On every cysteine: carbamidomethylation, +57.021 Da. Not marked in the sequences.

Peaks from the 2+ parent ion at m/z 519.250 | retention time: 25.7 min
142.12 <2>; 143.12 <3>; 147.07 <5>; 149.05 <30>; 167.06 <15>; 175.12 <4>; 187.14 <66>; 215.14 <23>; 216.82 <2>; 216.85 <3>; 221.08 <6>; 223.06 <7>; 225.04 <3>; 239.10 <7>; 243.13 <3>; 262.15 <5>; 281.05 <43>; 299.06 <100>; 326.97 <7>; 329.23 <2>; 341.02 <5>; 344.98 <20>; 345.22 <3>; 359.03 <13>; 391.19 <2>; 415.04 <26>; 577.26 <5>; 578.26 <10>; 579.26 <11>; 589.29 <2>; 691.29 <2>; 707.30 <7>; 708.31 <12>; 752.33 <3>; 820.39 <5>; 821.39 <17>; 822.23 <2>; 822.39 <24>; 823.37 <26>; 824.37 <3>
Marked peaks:
  175.12 y1
  345.22 y3
  589.29 y5
  752.33 y6
  823.37 y7
  215.14 b2
  578.26 b5
  187.14 a2
Putative peptide: TIAM[+31.9898]EDGLR, probability 0.90
Modified residues: dioxidation on M4 | Theoretical neutral mass: 1036.4859 Da | Share of listed intensity explained: 26% | Cleavages seen: 6 of 8 | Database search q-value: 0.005

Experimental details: Protein cleavage by trypsin. MS2 spectra: HCD, acquired on Q Exactive.